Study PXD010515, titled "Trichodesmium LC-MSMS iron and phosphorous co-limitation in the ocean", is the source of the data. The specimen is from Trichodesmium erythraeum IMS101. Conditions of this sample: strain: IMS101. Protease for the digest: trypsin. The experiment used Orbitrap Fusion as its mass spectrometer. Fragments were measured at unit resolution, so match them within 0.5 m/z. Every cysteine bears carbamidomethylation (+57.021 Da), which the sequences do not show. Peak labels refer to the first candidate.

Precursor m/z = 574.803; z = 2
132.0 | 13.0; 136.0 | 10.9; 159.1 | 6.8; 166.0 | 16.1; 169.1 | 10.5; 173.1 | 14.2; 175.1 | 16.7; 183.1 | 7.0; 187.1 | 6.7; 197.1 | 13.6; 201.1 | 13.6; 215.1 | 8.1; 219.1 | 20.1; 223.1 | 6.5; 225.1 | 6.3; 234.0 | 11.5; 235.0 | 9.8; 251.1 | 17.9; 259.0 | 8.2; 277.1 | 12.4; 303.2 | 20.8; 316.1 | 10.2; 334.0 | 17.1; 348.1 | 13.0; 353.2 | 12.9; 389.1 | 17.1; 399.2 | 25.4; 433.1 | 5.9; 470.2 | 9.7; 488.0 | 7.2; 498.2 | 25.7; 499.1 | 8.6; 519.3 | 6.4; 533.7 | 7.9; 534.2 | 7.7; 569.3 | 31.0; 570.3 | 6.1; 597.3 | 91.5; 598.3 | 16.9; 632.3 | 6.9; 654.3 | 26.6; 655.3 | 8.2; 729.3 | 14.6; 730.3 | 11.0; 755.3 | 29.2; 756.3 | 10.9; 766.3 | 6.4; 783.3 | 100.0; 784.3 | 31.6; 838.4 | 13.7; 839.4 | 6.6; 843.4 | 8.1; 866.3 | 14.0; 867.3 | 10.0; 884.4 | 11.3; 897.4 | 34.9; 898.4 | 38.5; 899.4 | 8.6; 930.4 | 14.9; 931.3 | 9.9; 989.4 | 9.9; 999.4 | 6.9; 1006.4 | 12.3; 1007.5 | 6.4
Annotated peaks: 132.0 [y1], 219.1 [y2], 399.2 [b3], 498.2 [b4], 597.3 [b5], 654.3 [b6], 783.3 [b7], 930.4 [b8], 201.1 [y2-H2O], 348.1 [y3-H2O], 534.2 [y5-H2O], 766.3 [b7-NH3], 999.4 [b9-H2O], 470.2 [a4], 569.3 [a5], 755.3 [a7], 989.4 [a9], 499.1 [b4 isotope], 598.3 [b5 isotope], 655.3 [b6 isotope], 784.3 [b7 isotope], 931.3 [b8 isotope]
Interpretation: RLEVVGEM(ox)SI
Certainty: near certain, 99%
Alternatives: none
Chemical formula: C48H85N13O17S
Calculated mass: 1147.5907 Da
Intensity explained: 51%
Cleavages seen: 7 of 9
Source protein: Asparaginase (Tery_4641, Q10VW2)
Taxon: Trichodesmium erythraeum
Observed mass: 1147.591 Da